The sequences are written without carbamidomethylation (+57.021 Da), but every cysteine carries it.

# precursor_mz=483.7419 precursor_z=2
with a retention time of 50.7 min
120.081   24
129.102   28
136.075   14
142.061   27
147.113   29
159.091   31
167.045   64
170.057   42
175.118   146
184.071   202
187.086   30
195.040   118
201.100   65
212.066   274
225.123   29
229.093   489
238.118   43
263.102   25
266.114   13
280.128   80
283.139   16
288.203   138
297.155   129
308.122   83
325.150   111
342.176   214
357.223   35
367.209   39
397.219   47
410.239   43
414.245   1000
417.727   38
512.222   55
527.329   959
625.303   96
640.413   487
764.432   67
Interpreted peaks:
y1	175.118
y2	288.203
y4	512.222
y5	625.303
b2	229.093
b3	342.176
y3-H3PO4	357.223
y4-H3PO4	414.245
y5-H3PO4	527.329
y6-H3PO4	640.413
b2-NH3	212.066
b3-NH3	325.150
a2	201.100
Rank 1: NNLLGS[Phospho]LR - 0.99
Modifications: phosphorylation on S6
Monoisotopic mass: 965.4695 Da
Precursor error: -0.3 ppm
Explained intensity: 76%
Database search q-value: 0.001
Protein: Triacylglycerol hydrolase DDHD2 (DDHD2, O94830)
Precursor neutral mass: 965.469 Da
Residues the ladder does not order: G5-S6

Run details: The sample material stems from Homo sapiens. Experimental condition: material: cancer cell line. Cleavage enzyme: trypsin. The instrument in this experiment was Q Exactive Plus.